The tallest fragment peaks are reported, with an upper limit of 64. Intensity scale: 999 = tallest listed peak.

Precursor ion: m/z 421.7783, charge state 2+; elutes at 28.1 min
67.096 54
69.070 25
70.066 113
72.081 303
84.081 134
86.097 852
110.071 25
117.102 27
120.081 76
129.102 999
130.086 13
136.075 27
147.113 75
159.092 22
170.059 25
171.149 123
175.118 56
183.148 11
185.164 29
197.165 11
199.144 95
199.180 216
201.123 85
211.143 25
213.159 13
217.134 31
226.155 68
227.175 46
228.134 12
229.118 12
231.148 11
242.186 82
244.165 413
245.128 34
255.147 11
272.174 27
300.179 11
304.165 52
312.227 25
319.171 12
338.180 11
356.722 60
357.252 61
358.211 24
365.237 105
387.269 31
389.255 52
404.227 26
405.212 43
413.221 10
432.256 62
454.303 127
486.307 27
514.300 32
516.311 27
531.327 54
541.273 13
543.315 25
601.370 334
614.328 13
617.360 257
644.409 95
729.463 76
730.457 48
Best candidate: IKFPLPK - confident
Molecular formula: C43H71N9O8
Calculated monoisotopic mass: 841.5426 Da
Bond coverage: 6 of 6
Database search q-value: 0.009
Order not fixed by the main ion series: none
Assigned peaks:
67.096 54 none
69.070 25 none
70.066 113 imm P
72.081 303 none
84.081 134 imm K-NH3
86.097 852 imm L/I
110.071 25 none
117.102 27 none
120.081 76 imm F
129.102 999 y1-H2O
130.086 13 y1-NH3
136.075 27 none
147.113 75 y1
159.092 22 none
170.059 25 none
171.149 123 none
175.118 56 none
183.148 11 int. PL-CO
185.164 29 none
197.165 11 none
199.144 95 none
199.180 216 none
201.123 85 none
211.143 25 int. PL
213.159 13 none
217.134 31 int. FP-CO
226.155 68 y2-H2O
227.175 46 none
228.134 12 none
229.118 12 none
231.148 11 none
242.186 82 b2
244.165 413 y2
245.128 34 int. FP
255.147 11 none
272.174 27 none
300.179 11 none
304.165 52 none
312.227 25 none
319.171 12 none
338.180 11 none
356.722 60 y6-NH3 2+
357.252 61 y3
358.211 24 int. FPL
365.237 105 y6 2+
387.269 31 none
389.255 52 b3
404.227 26 none
405.212 43 none
413.221 10 none
432.256 62 none
454.303 127 y4
486.307 27 b4
514.300 32 none
516.311 27 none
531.327 54 none
541.273 13 none
543.315 25 none
601.370 334 y5
614.328 13 none
617.360 257 none
644.409 95 none
729.463 76 y6
730.457 48 none
Probably co-isolated: VVLVLSGR, 2+, precursor 421.78. Ions: y1 175.118, b2 199.144, b3 312.227, y3 319.171, y4 432.256, y5 531.327, y6 644.409

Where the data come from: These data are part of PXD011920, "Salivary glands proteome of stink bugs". Conditions of this sample: material: salivary glands (mature females); extract: soluble protein, trypsin digest. Protein digestion was performed with trypsin. The mass spectrometer used for acquisition was Q Exactive Plus.